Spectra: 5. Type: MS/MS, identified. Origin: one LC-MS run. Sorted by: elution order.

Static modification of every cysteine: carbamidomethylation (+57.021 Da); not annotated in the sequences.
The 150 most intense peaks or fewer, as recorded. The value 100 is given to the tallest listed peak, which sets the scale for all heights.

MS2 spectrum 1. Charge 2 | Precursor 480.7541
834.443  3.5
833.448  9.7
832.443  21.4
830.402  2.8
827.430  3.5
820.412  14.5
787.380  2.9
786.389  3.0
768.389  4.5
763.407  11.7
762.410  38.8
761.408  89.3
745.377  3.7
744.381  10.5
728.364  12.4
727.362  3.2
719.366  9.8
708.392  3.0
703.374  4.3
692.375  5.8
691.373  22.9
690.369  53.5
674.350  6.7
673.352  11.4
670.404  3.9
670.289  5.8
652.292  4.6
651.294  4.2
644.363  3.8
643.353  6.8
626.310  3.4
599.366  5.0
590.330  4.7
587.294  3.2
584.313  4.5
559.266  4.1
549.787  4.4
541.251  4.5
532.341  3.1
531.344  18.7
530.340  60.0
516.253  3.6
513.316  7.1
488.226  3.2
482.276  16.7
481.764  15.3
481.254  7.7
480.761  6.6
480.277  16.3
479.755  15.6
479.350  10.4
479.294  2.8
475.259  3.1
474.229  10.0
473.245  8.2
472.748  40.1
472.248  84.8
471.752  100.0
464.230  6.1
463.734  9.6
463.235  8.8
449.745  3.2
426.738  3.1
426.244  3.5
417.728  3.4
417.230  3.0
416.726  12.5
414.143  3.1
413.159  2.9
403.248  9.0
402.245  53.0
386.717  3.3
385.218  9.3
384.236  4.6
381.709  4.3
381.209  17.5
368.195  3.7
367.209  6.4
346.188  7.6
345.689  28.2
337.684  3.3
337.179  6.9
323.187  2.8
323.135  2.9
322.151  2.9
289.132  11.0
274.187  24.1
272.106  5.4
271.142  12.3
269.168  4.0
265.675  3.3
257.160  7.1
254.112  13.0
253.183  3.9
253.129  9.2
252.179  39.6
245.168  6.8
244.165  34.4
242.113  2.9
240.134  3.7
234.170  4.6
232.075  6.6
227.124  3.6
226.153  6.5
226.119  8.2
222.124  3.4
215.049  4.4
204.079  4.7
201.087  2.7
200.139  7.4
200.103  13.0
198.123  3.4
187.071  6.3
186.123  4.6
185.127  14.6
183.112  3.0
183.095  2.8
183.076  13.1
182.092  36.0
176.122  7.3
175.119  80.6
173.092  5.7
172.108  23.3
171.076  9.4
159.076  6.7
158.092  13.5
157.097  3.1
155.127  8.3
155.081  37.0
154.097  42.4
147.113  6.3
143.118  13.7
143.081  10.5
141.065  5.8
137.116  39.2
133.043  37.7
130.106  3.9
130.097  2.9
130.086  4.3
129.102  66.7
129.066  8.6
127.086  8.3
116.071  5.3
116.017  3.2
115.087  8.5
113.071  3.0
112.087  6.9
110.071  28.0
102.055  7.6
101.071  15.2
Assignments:
y1+ +R	175.119
y2+ +V	274.187
y3+ +Q	402.245
y4+ +K	530.340
y4++	265.675
y5+ +C	690.369
y5++	345.689
y6+ +A	761.408
y6++	381.209
y7+ +A	832.443
y7++	416.726
b2+ +QA	200.103
b3+ +A	271.142
b5+ +CK	559.266
b7+ +QV	786.389
y1-NH3+	158.092
y2-NH3+	257.160
y3-H2O+	384.236
y3-NH3+	385.218
y4-NH3+	513.316
y5-NH3++	337.179
y6-NH3+	744.381
b2-H2O+	182.092
b2-NH3+	183.076
b3-H2O+	253.129
b3-NH3+	254.112
b4-H2O+	413.159
b4-NH3+	414.143
b5-H2O+	541.251
b7-H2O+	768.389
a1+	101.071
a2+	172.108
parent-H2O++	471.752
internal-AA-CO	115.087
internal-AA	143.081
internal-AC-CO	204.079
internal-AC	232.075
internal-CK	289.132
internal-ACKQ	488.226
imm R-NH3	112.087
imm C(cam)	133.043
y1+ 13C	176.122
b2-H2O+ 13C	183.095
y5++ 13C	346.188
y6++ 13C	381.709
y3+ 13C	403.248
y7++ 13C	417.230
y4+ 13C	531.344
y5+ 13C	691.373
y5+ 13C2	692.375
y6+ 13C	762.410
y6+ 13C2	763.407
y7+ 13C	833.448
Top hit: QAACKQVR
Probability: 99%
Close rivals: none in contention
Protein: Myosin-9 (MYH9, P35579)
Position in protein: 1831-1838

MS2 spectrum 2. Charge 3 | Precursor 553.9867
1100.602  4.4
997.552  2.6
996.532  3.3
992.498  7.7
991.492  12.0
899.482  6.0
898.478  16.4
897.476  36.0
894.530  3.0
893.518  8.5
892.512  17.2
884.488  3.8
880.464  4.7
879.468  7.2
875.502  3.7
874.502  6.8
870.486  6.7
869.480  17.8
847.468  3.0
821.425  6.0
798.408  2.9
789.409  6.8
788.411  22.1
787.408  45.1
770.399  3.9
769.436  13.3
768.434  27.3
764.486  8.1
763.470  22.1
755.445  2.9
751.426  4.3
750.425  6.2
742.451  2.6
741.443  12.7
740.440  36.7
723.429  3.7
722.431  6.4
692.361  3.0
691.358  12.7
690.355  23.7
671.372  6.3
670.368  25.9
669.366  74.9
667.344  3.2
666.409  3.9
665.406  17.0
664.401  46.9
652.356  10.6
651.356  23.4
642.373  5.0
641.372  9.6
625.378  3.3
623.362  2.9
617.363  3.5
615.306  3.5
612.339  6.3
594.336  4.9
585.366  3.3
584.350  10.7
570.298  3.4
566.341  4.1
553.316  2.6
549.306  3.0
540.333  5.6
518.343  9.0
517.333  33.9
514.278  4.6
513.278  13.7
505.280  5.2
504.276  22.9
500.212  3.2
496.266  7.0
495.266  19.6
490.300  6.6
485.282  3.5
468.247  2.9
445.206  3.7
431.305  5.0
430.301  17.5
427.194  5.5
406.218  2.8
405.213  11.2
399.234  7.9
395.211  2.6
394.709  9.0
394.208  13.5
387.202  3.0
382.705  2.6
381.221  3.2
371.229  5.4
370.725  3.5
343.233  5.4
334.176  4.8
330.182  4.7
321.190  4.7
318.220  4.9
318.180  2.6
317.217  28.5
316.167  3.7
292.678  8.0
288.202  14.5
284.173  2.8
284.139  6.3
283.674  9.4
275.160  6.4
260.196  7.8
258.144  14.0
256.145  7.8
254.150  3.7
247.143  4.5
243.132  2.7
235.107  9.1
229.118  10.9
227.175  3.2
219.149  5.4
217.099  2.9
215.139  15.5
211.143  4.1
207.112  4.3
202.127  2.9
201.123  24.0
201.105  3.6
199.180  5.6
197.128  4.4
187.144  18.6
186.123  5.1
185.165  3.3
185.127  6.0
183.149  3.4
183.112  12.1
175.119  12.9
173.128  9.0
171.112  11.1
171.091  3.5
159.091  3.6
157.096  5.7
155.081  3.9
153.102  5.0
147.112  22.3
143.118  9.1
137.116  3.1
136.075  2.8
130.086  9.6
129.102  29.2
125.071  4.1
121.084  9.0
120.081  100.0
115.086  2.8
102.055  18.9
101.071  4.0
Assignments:
y1+ +K	147.112
y2+ +I	260.196
y3+ +G	317.217
y4+ +L	430.301
y5+ +S	517.333
y6+ +F	664.401
y7+ +V	763.470
y8+ +E	892.512
b2+ +EL	243.132
b3+ +R	399.234
b4+ +N	513.278
b5+ +V	612.339
b6+ +G	669.366
b7+ +V	768.434
b8+ +E	897.476
y1-H2O+	129.102
y1-NH3+	130.086
y8-H2O+	874.502
b3-H2O+	381.221
b4-H2O+	495.266
b5-H2O+	594.336
b6-H2O+	651.356
b7-H2O+	750.425
b8-H2O+	879.468
a1+	102.055
a2+	215.139
a4+	485.282
a5+	584.350
a6+	641.372
a7+	740.440
a8+	869.480
internal-LG-CO	143.118
internal-VG	157.096
internal-LG	171.112
internal-SL-CO	173.128
internal-SL-H2O	183.112
internal-SL	201.123
internal-FS-CO	207.112
internal-VF-CO	219.149
internal-VE	229.118
internal-FS	235.107
internal-VF	247.143
internal-SLG	258.144
internal-VFS-H2O	316.167
internal-VFS	334.176
internal-SLGI	371.229
internal-FSLG	405.213
imm F	120.081
imm F 13C	121.084
internal-SL 13C	202.127
y3+ 13C	318.220
internal-FSLG 13C	406.218
y4+ 13C	431.305
b4-H2O+ 13C	496.266
b4+ 13C	514.278
a6+ 13C	642.373
b6-H2O+ 13C	652.356
y6+ 13C	665.406
y6+ 13C2	666.409
b6+ 13C	670.368
b6+ 13C2	671.372
a7+ 13C	741.443
a7+ 13C2	742.451
b7-H2O+ 13C	751.426
b7+ 13C	769.436
a8+ 13C	870.486
y8-H2O+ 13C	875.502
y8+ 13C	893.518
b8+ 13C	898.478
b8+ 13C2	899.482
Top hit: ELRNVGVEVFSLGIK
Probability: 99%
Close rivals: none in contention
Protein: Collagen alpha-1(XII) chain (COL12A1, Q99715)
Position in protein: 263-277

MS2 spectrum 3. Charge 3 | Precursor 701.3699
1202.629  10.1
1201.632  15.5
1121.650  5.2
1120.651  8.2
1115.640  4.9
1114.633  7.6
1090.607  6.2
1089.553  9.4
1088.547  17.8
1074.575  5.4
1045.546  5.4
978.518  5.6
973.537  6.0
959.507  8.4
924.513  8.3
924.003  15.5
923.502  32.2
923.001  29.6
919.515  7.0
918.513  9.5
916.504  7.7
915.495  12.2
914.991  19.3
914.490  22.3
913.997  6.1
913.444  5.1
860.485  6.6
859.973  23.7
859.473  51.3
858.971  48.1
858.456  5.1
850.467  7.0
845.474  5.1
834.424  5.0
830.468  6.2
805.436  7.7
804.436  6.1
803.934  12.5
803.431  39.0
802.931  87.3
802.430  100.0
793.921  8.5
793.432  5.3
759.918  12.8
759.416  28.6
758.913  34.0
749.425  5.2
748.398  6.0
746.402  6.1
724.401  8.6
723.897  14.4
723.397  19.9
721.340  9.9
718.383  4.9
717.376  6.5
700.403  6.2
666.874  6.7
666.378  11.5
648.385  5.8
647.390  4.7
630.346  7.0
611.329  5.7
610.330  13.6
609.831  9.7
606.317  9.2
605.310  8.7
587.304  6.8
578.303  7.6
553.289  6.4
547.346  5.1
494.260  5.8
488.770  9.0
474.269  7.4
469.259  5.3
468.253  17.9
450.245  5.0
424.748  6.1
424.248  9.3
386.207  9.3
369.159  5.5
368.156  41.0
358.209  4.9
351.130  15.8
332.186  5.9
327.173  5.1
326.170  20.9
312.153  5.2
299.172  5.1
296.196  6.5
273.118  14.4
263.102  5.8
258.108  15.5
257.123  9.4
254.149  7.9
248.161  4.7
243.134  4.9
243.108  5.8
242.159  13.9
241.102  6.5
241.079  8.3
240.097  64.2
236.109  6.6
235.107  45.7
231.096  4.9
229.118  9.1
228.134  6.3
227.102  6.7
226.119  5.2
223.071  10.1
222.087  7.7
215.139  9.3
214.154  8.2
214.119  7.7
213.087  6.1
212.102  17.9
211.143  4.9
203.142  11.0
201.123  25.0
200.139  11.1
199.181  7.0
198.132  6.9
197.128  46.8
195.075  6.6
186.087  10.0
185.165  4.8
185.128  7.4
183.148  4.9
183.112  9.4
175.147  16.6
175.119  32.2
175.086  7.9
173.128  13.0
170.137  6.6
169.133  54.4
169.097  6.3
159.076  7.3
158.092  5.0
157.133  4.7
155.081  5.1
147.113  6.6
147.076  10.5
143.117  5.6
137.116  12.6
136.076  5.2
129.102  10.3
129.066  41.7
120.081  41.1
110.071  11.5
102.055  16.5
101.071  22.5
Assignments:
y1+ +R	175.119
y3+ +FQ	450.245
y4+ +Q	578.303
y6++ +LR	424.248
y7++ +E	488.770
y8++ +E	553.289
y9++ +I	609.831
y10++ +I	666.378
y11++ +N	723.397
y12++ +A	758.913
y13++ +S	802.430
y14++ +L	858.971
y15++ +Q	923.001
b2+ +EQ	258.108
y1-NH3+	158.092
y5-NH3+	717.376
y6-NH3+	830.468
y7-NH3+	959.507
y8-NH3+	1088.547
y9-NH3+	1201.632
y13-H2O++	793.432
y13-NH3++	793.921
y15-H2O++	913.997
y15-NH3++	914.490
y16-NH3++	978.518
b2-H2O+	240.097
b2-NH3+	241.079
b3-H2O+	368.156
a1+	102.055
internal-SA	159.076
internal-LS-CO	173.128
internal-LS-H2O	183.112
internal-AN	186.087
internal-NI-CO	200.139
internal-LS	201.123
internal-IE-CO	215.139
internal-NI	228.134
internal-IE	243.134
internal-QQ	257.123
internal-SAN	273.118
internal-ANI	299.172
imm Q	101.071
imm F	120.081
b2-H2O+ 13C	241.102
b3-H2O+ 13C	369.159
y6++ 13C	424.748
y9++ 13C	610.330
y10++ 13C	666.874
y5-NH3+ 13C	718.383
y11++ 13C	723.897
y11++ 13C2	724.401
y12++ 13C	759.416
y12++ 13C2	759.918
y13++ 13C	802.931
y13++ 13C2	803.431
y13++ 13C3	803.934
y14++ 13C	859.473
y14++ 13C2	859.973
y15-NH3++ 13C	914.991
y15-NH3++ 13C2	915.495
y15++ 13C	923.502
y15++ 13C2	924.003
y8-NH3+ 13C	1089.553
y9-NH3+ 13C	1202.629
Top hit: EQQLSANIIEELRQFQR
Probability: 99%
Close rivals: none in contention
Protein: Sushi repeat-containing protein SRPX2 (SRPX2, O60687)
Position in protein: 394-410

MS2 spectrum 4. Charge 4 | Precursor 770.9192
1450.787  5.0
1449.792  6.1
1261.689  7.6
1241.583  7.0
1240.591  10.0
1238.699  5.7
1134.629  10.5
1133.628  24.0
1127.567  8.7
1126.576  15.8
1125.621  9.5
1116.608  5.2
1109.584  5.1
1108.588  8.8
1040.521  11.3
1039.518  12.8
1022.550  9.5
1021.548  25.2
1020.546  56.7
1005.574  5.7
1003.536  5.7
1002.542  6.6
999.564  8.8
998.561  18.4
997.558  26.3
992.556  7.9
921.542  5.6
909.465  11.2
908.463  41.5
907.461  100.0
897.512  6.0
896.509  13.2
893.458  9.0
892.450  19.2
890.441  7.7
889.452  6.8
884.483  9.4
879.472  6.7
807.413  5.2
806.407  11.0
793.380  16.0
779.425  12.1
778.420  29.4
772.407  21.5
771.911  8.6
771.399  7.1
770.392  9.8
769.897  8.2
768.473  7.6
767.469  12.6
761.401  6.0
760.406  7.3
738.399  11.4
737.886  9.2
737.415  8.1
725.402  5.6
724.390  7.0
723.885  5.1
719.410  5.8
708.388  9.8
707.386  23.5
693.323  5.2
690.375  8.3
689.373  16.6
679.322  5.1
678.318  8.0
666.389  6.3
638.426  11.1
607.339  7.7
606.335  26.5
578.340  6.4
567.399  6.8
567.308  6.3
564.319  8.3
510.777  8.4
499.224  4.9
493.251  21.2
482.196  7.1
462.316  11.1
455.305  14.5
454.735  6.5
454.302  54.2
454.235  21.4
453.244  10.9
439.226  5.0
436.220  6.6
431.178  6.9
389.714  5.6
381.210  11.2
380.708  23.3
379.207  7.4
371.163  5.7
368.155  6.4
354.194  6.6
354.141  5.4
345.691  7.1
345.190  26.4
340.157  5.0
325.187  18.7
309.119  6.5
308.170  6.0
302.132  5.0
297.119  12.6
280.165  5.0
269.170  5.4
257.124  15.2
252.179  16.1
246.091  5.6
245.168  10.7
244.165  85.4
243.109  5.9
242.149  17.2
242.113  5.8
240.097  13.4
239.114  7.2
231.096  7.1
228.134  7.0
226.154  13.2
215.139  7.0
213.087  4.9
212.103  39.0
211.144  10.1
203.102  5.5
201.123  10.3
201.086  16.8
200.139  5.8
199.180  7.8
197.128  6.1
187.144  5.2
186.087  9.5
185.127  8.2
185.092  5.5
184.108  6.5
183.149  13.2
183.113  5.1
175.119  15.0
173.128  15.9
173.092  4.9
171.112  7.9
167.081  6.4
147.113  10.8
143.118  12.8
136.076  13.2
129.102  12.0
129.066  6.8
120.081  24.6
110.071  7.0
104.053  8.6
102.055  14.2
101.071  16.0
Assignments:
y1+ +K	147.113
y2+ +P	244.165
y4+ +PL	454.302
y6+ +AL	638.426
y7+ +E	767.469
y8+ +E	896.509
y9+ +T	997.558
y10+ +Q	1125.621
y11+ +L	1238.699
y13+ +PN	1449.792
y13++	725.402
b3+ +HGL	308.170
b4+ +A	379.207
b5+ +N	493.251
b6+ +L	606.335
b7+ +T	707.386
b7++	354.194
b8+ +A	778.420
b8++	389.714
b9+ +E	907.461
b9++	454.235
b10+ +L	1020.546
b10++	510.777
b11+ +L	1133.628
b12+ +Q	1261.689
b14++ +QG	723.885
y1-H2O+	129.102
y2-H2O+	226.154
y10-NH3+	1108.588
b7-H2O+	689.373
b7-H2O++	345.190
b8-H2O+	760.406
b8-H2O++	380.708
b9-H2O+	889.452
b9-NH3+	890.441
b10-H2O+	1002.542
b11-NH3+	1116.608
a6+	578.340
a9+	879.472
a10+	992.556
internal-GA	129.066
internal-GL-CO	143.118
internal-GL	171.112
internal-TA	173.092
internal-LP-CO	183.149
internal-NP-CO	184.108
internal-LA	185.127
internal-AN	186.087
internal-LT-CO	187.144
internal-LT-H2O	197.128
internal-NL-CO	200.139
internal-AE	201.086
internal-TE-CO	203.102
internal-LP	211.144
internal-NP	212.103
internal-TE-H2O	213.087
internal-LT	215.139
internal-NL	228.134
internal-TE	231.096
internal-LQ	242.149
internal-GAN	243.109
internal-QQ	257.124
internal-PNL	325.187
internal-TEEA	431.178
internal-PNLQ	453.244
imm Q	101.071
imm E	102.055
imm H	110.071
y2+ 13C	245.168
b7-H2O++ 13C	345.691
b8-H2O++ 13C	381.210
b9++ 13C	454.735
y4+ 13C	455.305
b6+ 13C	607.339
b7-H2O+ 13C	690.375
b7+ 13C	708.388
b14++ 13C	724.390
y7+ 13C	768.473
b8+ 13C	779.425
y8+ 13C	897.512
b9+ 13C	908.463
b9+ 13C2	909.465
y9+ 13C	998.561
y9+ 13C2	999.564
b10+ 13C	1021.548
b10+ 13C2	1022.550
y10-NH3+ 13C	1109.584
b11+ 13C	1134.629
y13+ 13C	1450.787
Top hit: HGLANLTAELLQQGANPNLQTEEALPLPK
Probability: 99%
Close rivals: none in contention
Protein: Rabankyrin-5 (ANKFY1, Q9P2R3)
Position in protein: 501-529

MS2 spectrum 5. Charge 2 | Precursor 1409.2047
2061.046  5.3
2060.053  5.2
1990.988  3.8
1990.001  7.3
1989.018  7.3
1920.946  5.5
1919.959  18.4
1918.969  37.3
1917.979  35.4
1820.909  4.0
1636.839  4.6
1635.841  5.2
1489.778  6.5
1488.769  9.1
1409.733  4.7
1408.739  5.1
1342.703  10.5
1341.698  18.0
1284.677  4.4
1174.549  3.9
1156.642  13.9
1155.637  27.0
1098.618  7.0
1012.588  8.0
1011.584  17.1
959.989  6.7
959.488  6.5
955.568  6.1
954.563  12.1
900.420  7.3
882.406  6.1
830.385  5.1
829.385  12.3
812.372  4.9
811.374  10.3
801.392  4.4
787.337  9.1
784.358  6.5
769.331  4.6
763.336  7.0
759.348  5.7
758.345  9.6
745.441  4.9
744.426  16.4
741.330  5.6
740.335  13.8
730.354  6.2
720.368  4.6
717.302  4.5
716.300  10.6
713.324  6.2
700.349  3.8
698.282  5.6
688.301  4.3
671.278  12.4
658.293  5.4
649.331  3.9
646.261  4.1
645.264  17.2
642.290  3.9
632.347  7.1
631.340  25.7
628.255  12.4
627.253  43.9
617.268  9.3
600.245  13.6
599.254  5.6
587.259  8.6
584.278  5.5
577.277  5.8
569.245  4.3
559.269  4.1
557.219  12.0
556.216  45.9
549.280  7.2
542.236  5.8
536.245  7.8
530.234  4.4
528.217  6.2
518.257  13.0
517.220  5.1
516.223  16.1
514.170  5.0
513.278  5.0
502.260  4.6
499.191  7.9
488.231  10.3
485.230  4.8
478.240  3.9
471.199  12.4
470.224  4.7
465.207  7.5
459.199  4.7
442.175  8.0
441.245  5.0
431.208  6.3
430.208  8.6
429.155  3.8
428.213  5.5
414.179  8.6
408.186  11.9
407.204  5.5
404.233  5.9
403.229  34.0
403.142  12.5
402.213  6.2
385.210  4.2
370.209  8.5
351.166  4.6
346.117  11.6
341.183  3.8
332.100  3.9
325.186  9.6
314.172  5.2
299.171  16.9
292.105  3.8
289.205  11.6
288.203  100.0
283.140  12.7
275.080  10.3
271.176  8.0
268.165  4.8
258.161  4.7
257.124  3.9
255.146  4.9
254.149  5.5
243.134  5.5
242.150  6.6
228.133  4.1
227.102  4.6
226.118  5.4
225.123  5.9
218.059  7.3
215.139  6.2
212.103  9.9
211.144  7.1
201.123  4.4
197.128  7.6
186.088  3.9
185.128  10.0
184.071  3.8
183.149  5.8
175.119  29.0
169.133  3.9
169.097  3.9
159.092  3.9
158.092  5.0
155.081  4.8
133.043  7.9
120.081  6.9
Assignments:
y1+ +R	175.119
y2+ +L	288.203
y3+ +D	403.229
y4+ +D	518.257
y5+ +L	631.340
y6+ +I	744.426
y8+ +PI	954.563
y9+ +G	1011.584
y10+ +S	1098.618
y11+ +G	1155.637
y12+ +E	1284.677
y13+ +G	1341.698
y14+ +F	1488.769
y15+ +F	1635.841
y18+ +GGA	1820.909
y19+ +P	1917.979
y19++	959.488
y20+ +A	1989.018
y21+ +A	2060.053
b2+ +EL	243.134
b7+	645.264
b8+ +L	758.345
b9+ +A	829.385
b10+ +A	900.420
y1-NH3+	158.092
y2-NH3+	271.176
b2-H2O+	225.123
b4-H2O+	442.175
b5-H2O+	499.191
b6-H2O+	556.216
b7-H2O+	627.253
b8-H2O+	740.335
b9-H2O+	811.374
b10-H2O+	882.406
a2+	215.139
a7+	617.268
a8+	730.354
a9+	801.392
internal-PG	155.081
internal-AP	169.097
internal-PI-CO	183.149
internal-AL	185.128
internal-GGA	186.088
internal-PI	211.144
internal-PGG	212.103
internal-GC	218.059
internal-APG	226.118
internal-GAL	242.150
internal-GPI	268.165
internal-GCG	275.080
internal-APGG	283.140
internal-GGAL	299.171
internal-GCGG	332.100
internal-CGGA	346.117
internal-PGGAF	430.208
internal-PGGAFF	577.277
imm F	120.081
imm C(cam)	133.043
y2+ 13C	289.205
y3+ 13C	404.233
b6-H2O+ 13C	557.219
b7-H2O+ 13C	628.255
y5+ 13C	632.347
b7+ 13C	646.261
b8+ 13C	759.348
b9-H2O+ 13C	812.372
b9+ 13C	830.385
y8+ 13C	955.568
y19++ 13C	959.989
y9+ 13C	1012.588
y11+ 13C	1156.642
y13+ 13C	1342.703
y14+ 13C	1489.778
y15+ 13C	1636.839
y19+ 13C	1918.969
y19+ 13C2	1919.959
y21+ 13C	2061.046
Top hit: ELGCGGALAAPGGAFFGEGSGPIILDDLR
Probability: 99%
Close rivals: none in contention
Protein: Soluble scavenger receptor cysteine-rich domain-containing protein SSC5D (SSC5D, A1L4H1)
Position in protein: 344-372

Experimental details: The sample under study is from Homo sapiens. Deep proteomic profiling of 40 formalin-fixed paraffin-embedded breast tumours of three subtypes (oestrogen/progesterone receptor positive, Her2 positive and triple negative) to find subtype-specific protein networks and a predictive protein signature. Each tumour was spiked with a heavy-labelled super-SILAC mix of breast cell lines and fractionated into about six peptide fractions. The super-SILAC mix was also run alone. The sample: material: breast tumour tissue (FFPE) spiked with super-SILAC mix. Digestion: trypsin. Fragmentation method: HCD.